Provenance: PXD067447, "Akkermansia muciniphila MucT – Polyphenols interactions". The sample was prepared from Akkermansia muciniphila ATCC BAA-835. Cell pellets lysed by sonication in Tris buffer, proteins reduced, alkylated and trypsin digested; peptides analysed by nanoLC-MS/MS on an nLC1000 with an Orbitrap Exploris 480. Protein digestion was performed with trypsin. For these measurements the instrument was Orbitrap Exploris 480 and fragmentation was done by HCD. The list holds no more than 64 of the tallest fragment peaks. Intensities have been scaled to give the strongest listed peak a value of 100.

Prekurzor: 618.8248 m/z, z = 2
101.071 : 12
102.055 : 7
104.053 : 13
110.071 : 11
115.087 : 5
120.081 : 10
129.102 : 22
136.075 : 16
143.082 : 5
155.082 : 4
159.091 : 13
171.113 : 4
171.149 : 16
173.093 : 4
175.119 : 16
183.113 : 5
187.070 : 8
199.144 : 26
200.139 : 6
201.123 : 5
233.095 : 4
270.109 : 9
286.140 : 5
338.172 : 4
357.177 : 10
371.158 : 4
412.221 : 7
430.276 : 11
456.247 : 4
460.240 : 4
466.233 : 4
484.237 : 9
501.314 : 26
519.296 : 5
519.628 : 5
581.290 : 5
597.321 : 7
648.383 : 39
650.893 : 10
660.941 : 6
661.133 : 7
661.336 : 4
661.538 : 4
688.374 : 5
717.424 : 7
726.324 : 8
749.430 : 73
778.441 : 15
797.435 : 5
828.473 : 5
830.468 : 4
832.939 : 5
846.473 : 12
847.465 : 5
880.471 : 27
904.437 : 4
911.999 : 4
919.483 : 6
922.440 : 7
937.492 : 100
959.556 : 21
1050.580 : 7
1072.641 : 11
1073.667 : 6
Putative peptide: ADIGMTFAAALR (prob. 99%)
Modified residues: none | Monoisotopic mass: 1235.6332 Da | Bonds covered: 8 of 11 | Precursor neutral mass: 1235.635 Da | Order taken from the database: A1-D2, A9-L11
What each peak is: y(9) 937.492, y(7) 749.430, y(6) 648.383, y(8) 880.471, y(5) 501.314, y(1) 175.119, immonium M 104.053, y(4) 430.276, immonium F 120.081, b(4) 357.177, b(2) 187.070, y(10) 1050.580, y(9)-H2O 919.483, AA-CO internal 115.087, DIG internal 286.140, AA internal 143.082, IG internal 171.113, y(9)-H2O^2+ 460.240, MT internal 233.095